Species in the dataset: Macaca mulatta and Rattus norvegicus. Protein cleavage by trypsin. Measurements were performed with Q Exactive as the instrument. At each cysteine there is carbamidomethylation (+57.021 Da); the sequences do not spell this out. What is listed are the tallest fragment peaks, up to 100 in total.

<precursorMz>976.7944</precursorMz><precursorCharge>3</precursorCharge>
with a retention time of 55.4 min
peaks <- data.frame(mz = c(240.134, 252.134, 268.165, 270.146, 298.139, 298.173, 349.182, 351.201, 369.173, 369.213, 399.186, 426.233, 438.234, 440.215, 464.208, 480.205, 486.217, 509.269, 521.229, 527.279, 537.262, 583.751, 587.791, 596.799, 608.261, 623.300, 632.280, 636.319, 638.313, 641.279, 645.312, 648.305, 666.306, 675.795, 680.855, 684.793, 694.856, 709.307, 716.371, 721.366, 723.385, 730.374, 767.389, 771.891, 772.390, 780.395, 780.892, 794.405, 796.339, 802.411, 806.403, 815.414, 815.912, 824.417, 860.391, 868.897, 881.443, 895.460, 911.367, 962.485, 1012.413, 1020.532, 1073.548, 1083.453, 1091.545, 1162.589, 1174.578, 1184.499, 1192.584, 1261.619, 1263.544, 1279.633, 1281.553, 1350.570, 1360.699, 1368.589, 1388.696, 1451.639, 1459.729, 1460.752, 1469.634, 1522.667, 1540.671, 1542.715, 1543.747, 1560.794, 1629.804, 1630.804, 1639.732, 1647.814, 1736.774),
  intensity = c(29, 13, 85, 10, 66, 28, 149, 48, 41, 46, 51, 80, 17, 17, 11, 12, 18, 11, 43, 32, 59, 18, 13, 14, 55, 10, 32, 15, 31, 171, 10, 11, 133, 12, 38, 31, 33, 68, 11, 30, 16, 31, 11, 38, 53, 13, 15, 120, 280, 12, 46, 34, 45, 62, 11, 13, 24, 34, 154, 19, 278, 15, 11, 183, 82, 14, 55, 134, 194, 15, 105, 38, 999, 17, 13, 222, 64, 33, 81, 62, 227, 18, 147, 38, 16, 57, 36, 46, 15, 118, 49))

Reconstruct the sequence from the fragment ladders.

For the precursor at m/z 976.7944 in charge state 3+, the neutral mass is 2927.361 Da.

y ions, from the C-terminus, starting at water plus a proton (19.018):
y? 349.182: +330.164 = a gap, not read here
y? 464.208: +115.026 = D
y? 521.229: +57.021 = G
y? 608.261: +87.032 = S
y? 709.307: +101.046 = T
y? 796.339: +87.032 = S
y? 911.367: +115.028 = D
y? 1012.413: +101.046 = T
y? 1083.453: +71.040 = A
y? 1184.499: +101.046 = T
y? 1281.553: +97.054 = P
y? 1368.589: +87.036 = S
y? 1469.634: +101.045 = T
y? 1540.671: +71.037 = A
y? 1639.732: +99.061 = V
y? 1736.774: +97.042 = P
Intact peptide (MH+) less the final y ion: 1191.59 = a gap, not read here

Start at 1.007 (a proton) and follow the b series from the N-terminus:
b? 369.173: +368.166 = a gap, not read here
b? 537.262: +168.089 = a gap, perhaps A + P
b? 666.306: +129.044 = E
b? 794.405: +128.099 = K
b? 962.485: +168.080 = a gap, perhaps A + P
b? 1091.545: +129.060 = E
b? 1192.584: +101.039 = T
b? 1388.696: +196.112 = a gap, perhaps P + V
b? 1459.729: +71.033 = A
b? 1560.794: +101.065 = T
b? 1647.814: +87.020 = S

From these steps alone: <gap 368.166><gap 168.089>EK<gap 168.080>ETPVATSPTATDSTSGD<gap 330.164>.

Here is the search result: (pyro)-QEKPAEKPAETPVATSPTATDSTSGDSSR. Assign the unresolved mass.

- (pyro)-QEK: calculated 368.170, observed 368.166
- PA: calculated 168.090, observed 168.089
- PA: calculated 168.090, observed 168.080
- SSR: calculated 330.165, observed 330.164
Whole peptide: calculated 2927.363 Da, measured 2927.361.

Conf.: 99%
Annotation: 1281.553 y13, 796.339 y8, 1012.413 y10, 1469.634 y15, 1368.589 y14, 1192.584 b11, 1083.453 y11, 641.279 y13++, 911.367 y9, 349.182 y3, 1540.671 y16, 1184.499 y12, 666.306 b6, 794.405 b7, 1647.814 b16, 1263.544 y13-H2O, 268.165 internal-PVA, 1091.545 b10, 1459.729 b14, 426.233 internal-EKPA, 709.307 y7, 298.139 internal-PAE, 1388.696 b13, 824.417 b16++, 537.262 b5, 1560.794 b15, 1174.578 b11-H2O, 608.261 y6, 772.390 b15-NH3++, 399.186 internal-PAET, 1736.774 y18, 369.213 internal-TPVA, 1630.804 b16-NH3, 815.912 b16-NH3++, 521.229 y5, 369.173 b3, 771.891 b15-H2O++, 1629.804 b16-H2O, 815.414 b16-H2O++, 1451.639 y15-H2O, 694.856 b13++, 632.280 y13-H2O++, 684.793 y14++, 730.374 b14++, 638.313 a6, 721.366 b14-H2O++, 298.173 internal-TPV, 962.485 b9, 486.217 internal-PTATD, 583.751 y12-H2O++, 1522.667 y16-H2O, 1350.570 y14-H2O, 1543.747 b15-NH3, 636.319 b12-H2O++, 1639.732 y17, 780.892 b15++, 596.799 b11++, 868.897 y18++, 252.134 internal-PTA-H2O, 587.791 b11-H2O++, 1360.699 a13, 675.795 y14-H2O++, 860.391 y18-NH3++, 509.269 a5, 648.305 b6-H2O, 464.208 y4, 270.146 internal-PTA, 645.312 b12++